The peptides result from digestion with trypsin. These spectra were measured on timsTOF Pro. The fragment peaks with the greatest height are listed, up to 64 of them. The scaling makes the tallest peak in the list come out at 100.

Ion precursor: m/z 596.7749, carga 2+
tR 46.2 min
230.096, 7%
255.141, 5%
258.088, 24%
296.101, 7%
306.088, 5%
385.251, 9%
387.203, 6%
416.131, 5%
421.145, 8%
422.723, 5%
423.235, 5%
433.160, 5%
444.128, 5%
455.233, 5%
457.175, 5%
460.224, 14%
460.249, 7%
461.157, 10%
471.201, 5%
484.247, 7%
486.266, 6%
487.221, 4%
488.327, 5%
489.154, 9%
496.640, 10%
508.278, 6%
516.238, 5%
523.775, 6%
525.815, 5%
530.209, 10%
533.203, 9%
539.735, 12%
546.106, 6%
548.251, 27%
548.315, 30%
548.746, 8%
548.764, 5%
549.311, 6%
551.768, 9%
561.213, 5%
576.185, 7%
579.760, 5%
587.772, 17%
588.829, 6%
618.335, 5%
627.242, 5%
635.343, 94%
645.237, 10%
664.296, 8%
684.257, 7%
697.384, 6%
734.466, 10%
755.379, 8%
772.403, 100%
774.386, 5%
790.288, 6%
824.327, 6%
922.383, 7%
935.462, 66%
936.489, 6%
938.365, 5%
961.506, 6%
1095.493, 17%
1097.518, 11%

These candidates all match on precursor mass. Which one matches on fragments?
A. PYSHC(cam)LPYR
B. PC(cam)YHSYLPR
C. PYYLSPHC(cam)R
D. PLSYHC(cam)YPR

Choose B, PC(cam)YHSYLPR. The matched b and y ions number 4 for A, 9 for B, 2 for C and 2 for D.

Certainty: 99%
Identified fragments:
  772.40 y6
  635.34 y5
  935.46 y7
  548.32 y4
  548.25 y8²⁺
  258.09 b2
  587.77 precursor-H2O²⁺
  1095.49 y8
  539.74 y8-NH3²⁺
  461.16 internal C(cam)YH
  645.24 b5
  385.25 y3
  421.15 b3
  755.38 y6-NH3
  230.10 a2
  790.29 b6-H2O
  255.14 y2-NH3